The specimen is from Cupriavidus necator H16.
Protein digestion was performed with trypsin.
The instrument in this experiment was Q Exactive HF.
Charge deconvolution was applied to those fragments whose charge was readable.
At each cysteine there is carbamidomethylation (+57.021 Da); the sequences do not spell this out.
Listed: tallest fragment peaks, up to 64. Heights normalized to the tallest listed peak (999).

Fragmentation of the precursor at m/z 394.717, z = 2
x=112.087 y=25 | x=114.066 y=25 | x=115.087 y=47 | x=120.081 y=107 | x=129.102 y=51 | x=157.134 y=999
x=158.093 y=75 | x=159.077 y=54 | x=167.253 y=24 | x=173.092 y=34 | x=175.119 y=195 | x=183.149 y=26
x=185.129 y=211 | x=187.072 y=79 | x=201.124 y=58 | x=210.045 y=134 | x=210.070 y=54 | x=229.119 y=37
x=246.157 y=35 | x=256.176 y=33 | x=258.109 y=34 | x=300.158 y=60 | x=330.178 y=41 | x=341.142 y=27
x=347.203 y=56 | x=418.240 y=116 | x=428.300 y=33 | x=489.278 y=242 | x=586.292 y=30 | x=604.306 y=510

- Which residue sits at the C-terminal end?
  Arginine, written R.

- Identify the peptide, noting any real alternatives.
  1. ALDAATAR [almost certain, 99%]

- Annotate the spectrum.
  175.119 is y1, 246.157 is y2, 347.203 is y3, 418.240 is y4, 489.278 is y5, 604.306 is y6, 185.129 is b2, 300.158 is b3, 158.093 is y1-NH3, 330.178 is y3-NH3, 586.292 is y6-H2O, 157.134 is a2, 159.077 is internal DA-CO, 173.092 is internal AT, 187.072 is internal DA, 201.124 is internal LD-CO, 229.119 is internal LD, 258.109 is internal DAA, 112.087 is immonium R-NH3

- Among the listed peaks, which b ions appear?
  b2 and b3.

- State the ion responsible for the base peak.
  You are looking at a2 at m/z 157.134, which corresponds to the first 2 residues (AL), charge 1+, minus CO.

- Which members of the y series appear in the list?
  y1, y2, y3, y4, y5 and y6.